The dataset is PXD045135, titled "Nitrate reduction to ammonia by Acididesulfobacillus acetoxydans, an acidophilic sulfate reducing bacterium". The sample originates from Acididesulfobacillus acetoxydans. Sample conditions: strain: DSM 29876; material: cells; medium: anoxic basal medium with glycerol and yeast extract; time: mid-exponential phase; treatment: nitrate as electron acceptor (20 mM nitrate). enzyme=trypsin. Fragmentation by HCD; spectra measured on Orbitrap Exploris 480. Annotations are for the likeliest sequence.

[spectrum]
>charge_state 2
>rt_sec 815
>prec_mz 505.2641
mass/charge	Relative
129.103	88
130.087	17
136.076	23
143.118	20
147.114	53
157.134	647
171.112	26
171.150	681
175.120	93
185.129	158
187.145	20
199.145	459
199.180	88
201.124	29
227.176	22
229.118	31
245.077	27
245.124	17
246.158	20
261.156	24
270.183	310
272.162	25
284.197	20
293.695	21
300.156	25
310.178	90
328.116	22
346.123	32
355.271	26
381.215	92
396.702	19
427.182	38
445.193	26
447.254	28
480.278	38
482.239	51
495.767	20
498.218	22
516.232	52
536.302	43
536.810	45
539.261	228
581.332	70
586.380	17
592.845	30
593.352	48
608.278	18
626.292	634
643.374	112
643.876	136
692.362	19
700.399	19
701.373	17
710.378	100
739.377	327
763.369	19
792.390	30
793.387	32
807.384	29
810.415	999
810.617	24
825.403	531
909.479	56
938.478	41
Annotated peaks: 157.134 = a2; 825.403 = y7; 185.129 = b2; 710.378 = y6; 381.215 = y3; 310.178 = y2; 129.103 = y1-H2O; 581.332 = y5; 147.114 = y1; 938.478 = y8; 480.278 = y4; 346.123 = DET internal; 807.384 = y7-H2O; 445.193 = DETV internal; 300.156 = b3; 272.162 = a3; 136.076 = Imm-Y; 328.116 = DET-H2O internal; 692.362 = y6-H2O; 130.087 = y1-NH3
Proposed sequence: ALDETVAYK
How sure: secure
Runners-up: none found
Chemical formula: C45H72N10O16 | Share of listed intensity explained: 30% | Observed mass: 1008.514 Da
Looks chimeric with: VVALSGGYSR, charge 2, m/z 504.78; its peaks: 175.120 = y1; 199.145 = b2; 270.183 = b3; 482.239 = y4; 539.261 = y5; 626.292 = y6; 739.377 = y7; 810.415 = y8; 909.479 = y9